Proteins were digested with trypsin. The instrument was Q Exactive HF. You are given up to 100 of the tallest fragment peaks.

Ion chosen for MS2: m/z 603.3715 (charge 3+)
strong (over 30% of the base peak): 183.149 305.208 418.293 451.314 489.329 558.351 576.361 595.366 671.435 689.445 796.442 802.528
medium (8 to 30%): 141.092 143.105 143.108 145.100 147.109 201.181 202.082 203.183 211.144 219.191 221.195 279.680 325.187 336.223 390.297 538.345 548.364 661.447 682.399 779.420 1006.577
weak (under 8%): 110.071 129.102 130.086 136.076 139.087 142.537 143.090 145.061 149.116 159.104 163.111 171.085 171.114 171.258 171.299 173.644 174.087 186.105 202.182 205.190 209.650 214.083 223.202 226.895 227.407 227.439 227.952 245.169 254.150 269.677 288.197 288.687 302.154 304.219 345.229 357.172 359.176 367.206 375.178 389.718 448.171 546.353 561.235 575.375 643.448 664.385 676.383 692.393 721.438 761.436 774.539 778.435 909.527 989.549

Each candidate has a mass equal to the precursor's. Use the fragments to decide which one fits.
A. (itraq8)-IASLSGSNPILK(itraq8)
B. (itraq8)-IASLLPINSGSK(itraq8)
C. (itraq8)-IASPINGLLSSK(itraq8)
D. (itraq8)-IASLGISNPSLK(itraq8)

(itraq8)-IASLLPINSGSK(itraq8), candidate B.

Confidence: 99%
Assignments: 451.314 [y1], 538.345 [y2], 269.677 [y2^2+], 595.366 [y3], 682.399 [y4], 796.442 [y5], 909.527 [y6], 1006.577 [y7], 418.293 [b1], 489.329 [b2], 576.361 [b3], 689.445 [b4], 802.528 [b5], 664.385 [y4-18], 778.435 [y5-18], 779.420 [y5-17], 389.718 [y5-18^2+], 989.549 [y7-17], 558.351 [b3-18], 671.435 [b4-18], 390.297 [a1], 548.364 [a3], 661.447 [a4], 774.539 [a5], 145.061 [internal SG], 174.087 [internal NS-28], 183.149 [internal LP-28], 202.082 [internal NS], 211.144 [internal LP], 325.187 [internal PIN], 305.208 [intact tag]